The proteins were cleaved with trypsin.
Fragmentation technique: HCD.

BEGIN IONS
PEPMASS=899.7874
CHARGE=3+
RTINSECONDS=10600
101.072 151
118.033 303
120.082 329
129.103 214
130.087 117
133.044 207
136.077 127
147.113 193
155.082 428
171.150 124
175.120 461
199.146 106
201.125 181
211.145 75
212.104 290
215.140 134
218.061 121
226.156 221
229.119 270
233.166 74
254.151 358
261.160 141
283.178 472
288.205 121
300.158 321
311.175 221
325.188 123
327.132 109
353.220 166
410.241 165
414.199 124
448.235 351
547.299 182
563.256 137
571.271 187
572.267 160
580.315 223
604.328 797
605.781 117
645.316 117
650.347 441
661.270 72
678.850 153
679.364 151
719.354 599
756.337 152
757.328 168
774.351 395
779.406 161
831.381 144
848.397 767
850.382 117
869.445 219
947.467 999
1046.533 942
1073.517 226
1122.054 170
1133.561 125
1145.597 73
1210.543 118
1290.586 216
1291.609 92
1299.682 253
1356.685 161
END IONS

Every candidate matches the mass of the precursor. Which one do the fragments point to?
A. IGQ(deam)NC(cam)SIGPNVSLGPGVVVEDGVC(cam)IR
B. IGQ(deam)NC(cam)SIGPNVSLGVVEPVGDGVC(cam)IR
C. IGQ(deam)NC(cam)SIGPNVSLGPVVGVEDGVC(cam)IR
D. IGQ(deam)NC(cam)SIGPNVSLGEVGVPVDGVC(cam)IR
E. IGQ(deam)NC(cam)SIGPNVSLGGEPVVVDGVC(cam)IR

Candidate A: IGQ(deam)NC(cam)SIGPNVSLGPGVVVEDGVC(cam)IR.

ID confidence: very likely, 85%
Could also be: IGQN(deam)C(cam)SIGPNVSLGPGVVVEDGVC(cam)IR [long shot, 15%]
Assigned peaks, taking the likeliest candidate: 133.04 -> C(cam) immonium, 155.08 -> internal-GP, 171.15 -> internal-VV-CO, 175.12 -> y1, 199.15 -> internal-VV, 201.13 -> internal-SI, 212.10 -> internal-PN, 229.12 -> internal-VE, 254.15 -> internal-PGV, 288.21 -> y2, 300.16 -> b3, 311.18 -> internal-PNV, 325.19 -> internal-LGPG, 353.22 -> internal-PGVV, 414.20 -> b4, 448.24 -> y3, 547.30 -> y4, 604.33 -> y5, 650.35 -> y12^2, 661.27 -> b6, 678.85 -> y13^2, 719.35 -> y6, 756.34 -> b7-H2O, 757.33 -> b7-NH3, 774.35 -> b7, 831.38 -> b8, 848.40 -> y7, 947.47 -> y8, 1046.53 -> y9, 1133.56 -> y22-H2O^2, 1145.60 -> y10, 1210.54 -> b12-H2O, 1299.68 -> y12, 1356.69 -> y13